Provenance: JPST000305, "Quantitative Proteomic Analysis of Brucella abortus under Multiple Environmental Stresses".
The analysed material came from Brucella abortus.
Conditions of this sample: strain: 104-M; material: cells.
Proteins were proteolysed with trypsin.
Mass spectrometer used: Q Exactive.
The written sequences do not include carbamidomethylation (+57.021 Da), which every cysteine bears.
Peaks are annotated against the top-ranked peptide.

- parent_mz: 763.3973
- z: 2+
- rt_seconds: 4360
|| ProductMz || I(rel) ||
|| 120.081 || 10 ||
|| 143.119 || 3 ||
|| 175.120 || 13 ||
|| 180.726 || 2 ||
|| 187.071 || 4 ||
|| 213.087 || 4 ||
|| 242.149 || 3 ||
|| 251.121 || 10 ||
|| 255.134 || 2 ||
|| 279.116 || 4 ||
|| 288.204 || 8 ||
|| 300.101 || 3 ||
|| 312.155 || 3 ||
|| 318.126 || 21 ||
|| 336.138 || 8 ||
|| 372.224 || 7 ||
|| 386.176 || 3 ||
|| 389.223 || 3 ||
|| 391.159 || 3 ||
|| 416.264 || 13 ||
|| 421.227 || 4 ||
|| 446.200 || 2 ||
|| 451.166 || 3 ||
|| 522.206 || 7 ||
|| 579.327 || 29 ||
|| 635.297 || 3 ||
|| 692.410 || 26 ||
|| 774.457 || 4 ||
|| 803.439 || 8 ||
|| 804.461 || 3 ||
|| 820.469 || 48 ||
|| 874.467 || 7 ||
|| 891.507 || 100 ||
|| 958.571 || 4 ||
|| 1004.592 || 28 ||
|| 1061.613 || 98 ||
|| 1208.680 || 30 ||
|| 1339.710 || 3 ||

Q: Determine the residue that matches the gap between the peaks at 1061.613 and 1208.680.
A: Taking the difference yields 147.067, in agreement with phenylalanine (F), residue mass 147.068.

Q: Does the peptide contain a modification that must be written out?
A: The answer is no.

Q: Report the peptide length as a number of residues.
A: Residue count: 13.

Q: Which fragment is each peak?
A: y1 (175.120) | y2 (288.204) | y3 (416.264) | y4 (579.327) | y5 (692.410) | y6 (820.469) | y7 (891.507) | y8 (1004.592) | y9 (1061.613) | y10 (1208.680) | y11 (1339.710) | b2 (187.071) | b5 (522.206) | y6-NH3 (803.439) | b3-H2O (300.101) | internal QL (242.149) | internal MF-CO (251.121) | internal MF (279.116) | internal MFG (336.138) | internal FGLA (389.223) | internal DMFG (451.166) | imm F (120.081)

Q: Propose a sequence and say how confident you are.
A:
- ADMFGLAQLYQLR (very high)

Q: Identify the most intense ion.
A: Identity of m/z 891.507: y7 - the last 7 residues (AQLYQLR), charge 1+.